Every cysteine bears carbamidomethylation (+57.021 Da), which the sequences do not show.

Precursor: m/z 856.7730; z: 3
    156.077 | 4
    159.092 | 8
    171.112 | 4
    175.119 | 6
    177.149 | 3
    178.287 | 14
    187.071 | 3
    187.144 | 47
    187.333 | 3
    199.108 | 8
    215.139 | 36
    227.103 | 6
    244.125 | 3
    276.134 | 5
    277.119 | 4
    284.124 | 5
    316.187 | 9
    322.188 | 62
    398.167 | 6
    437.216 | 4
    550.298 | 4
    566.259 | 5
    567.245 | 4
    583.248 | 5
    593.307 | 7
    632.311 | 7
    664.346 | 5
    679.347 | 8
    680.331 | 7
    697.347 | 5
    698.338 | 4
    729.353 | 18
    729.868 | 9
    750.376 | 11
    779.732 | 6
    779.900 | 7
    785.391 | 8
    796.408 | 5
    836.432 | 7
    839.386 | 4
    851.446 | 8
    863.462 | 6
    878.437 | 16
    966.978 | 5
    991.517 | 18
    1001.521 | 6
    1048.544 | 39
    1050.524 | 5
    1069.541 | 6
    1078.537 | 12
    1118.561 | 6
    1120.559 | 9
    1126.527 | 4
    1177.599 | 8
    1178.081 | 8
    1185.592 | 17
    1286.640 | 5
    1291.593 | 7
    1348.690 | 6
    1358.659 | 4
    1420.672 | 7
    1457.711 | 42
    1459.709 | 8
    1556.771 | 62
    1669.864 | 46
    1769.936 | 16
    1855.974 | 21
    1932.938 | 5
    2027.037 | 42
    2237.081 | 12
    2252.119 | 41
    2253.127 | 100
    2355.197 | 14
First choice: TLTPEGNSVIVGNTHGQLAEIDFR, very strong, 99%
PTMs: none
Formula: C111H178N32O38
Theoretical neutral mass: 2567.2980 Da
Precursor mass error: -0.3 ppm
Explained intensity: 69%
Backbone bonds with an ion: 19 of 23
Observed mass: 2567.297 Da
Residues the ladder does not order: T1-L2, G6-N7, S8-V9, G12-N13
Annotated peaks:
171.112: internal TP-28
175.119: y1
187.071: internal EG
187.144: a2
199.108: internal TP
215.139: b2
227.103: internal PE
284.124: internal PEG
316.187: b3
322.188: y2
398.167: internal PEGN
437.216: y3
550.298: y4
593.307: y10(2+)
679.347: y5
729.353: y13(2+)
750.376: y6
785.391: y22(3+)
863.462: y7
991.517: y8
1048.544: y9
1069.541: y20-18(2+)
1078.537: y20(2+)
1118.561: y21-17(2+)
1177.599: y22(2+)
1185.592: y10
1286.640: y11
1457.711: y13
1556.771: y14
1669.864: y15
1855.974: y17
2027.037: y19
2253.127: y21

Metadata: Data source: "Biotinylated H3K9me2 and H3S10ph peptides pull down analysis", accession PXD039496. Taxonomy: Mus musculus. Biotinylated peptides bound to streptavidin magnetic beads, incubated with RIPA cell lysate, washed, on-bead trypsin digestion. Experimental condition: strain: EGFP-SSC cell line; material: spermatogonial stem cell lysate; treatment: H3S10ph peptide bait; time: 48 h differentiation co-culture; extract: biotin-streptavidin peptide pull-down, on-bead digest. Enzymatic digestion was performed using trypsin. Acquisition was done on Orbitrap Fusion Lumos. Where isotope peaks gave a fragment's charge, it was converted to its singly charged m/z.